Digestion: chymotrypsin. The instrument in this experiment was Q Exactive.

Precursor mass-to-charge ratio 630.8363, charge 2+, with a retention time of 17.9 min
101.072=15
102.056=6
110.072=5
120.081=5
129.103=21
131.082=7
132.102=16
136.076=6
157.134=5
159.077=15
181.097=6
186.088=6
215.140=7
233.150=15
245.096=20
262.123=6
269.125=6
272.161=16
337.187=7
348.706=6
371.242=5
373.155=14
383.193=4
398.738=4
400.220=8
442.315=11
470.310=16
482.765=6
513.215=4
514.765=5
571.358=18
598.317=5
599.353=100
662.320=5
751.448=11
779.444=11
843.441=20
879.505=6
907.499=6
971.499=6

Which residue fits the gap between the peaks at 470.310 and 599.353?
The gap is 129.043, which matches glutamate (E), residue mass 129.043.

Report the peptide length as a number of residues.
A total of 11 residues.

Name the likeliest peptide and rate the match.
1. RLTVEPM[+15.9949]QGTL (confident, 99%)

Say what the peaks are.
599.353 (b5), 843.441 (b7), 245.096 (internal PM[+15.9949]), 571.358 (a5), 470.310 (b4), 272.161 (y3-H2O), 132.102 (y1), 101.072 (Imm-Q), 159.077 (internal GT), 233.150 (y2), 373.155 (internal PM[+15.9949]Q), 779.444 (b7-CH4SO), 442.315 (a4), 400.220 (y4-H2O), 131.082 (internal GT-CO), 215.140 (y2-H2O), 907.499 (b8-CH4SO), 102.056 (Imm-E), 348.706 (b6 2+), 971.499 (b8), 186.088 (internal QG), 598.317 (y6-CH4SO), 371.242 (b3), 514.765 (b9 2+), 662.320 (y6)

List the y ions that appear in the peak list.
y1, y2 and y6.

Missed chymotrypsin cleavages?
Missed after L2; count 1.

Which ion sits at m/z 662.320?
The signal at m/z 662.320 corresponds to y6, namely the last 6 residues (PMQGTL), charge 1+.